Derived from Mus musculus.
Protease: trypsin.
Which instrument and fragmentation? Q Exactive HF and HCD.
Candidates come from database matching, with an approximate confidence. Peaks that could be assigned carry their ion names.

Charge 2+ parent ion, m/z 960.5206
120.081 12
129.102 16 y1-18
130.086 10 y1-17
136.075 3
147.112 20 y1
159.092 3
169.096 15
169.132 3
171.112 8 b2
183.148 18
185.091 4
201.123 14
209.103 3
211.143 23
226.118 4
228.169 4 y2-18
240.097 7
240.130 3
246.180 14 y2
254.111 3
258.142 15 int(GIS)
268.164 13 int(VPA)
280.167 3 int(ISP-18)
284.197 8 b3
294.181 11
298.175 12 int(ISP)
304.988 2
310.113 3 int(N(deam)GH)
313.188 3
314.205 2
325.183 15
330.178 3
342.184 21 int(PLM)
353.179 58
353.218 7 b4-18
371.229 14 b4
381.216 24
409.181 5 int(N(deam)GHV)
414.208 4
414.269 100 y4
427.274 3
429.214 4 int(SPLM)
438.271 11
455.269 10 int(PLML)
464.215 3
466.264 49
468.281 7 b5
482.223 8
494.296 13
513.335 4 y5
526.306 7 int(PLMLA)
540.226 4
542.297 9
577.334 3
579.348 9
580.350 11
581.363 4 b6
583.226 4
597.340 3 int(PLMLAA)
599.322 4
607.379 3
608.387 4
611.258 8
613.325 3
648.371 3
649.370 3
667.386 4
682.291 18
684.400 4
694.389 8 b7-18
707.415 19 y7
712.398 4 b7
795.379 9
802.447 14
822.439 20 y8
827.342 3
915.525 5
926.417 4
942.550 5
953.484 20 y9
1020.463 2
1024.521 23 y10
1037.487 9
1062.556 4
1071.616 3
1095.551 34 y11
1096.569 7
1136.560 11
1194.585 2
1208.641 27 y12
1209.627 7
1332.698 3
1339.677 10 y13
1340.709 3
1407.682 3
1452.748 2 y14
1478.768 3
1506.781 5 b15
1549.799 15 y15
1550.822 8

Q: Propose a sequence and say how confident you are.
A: LGISPLMLAAMN(deam)GHVPAVK 0.99

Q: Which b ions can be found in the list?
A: b2, b3, b4, b5, b6, b7 and b15.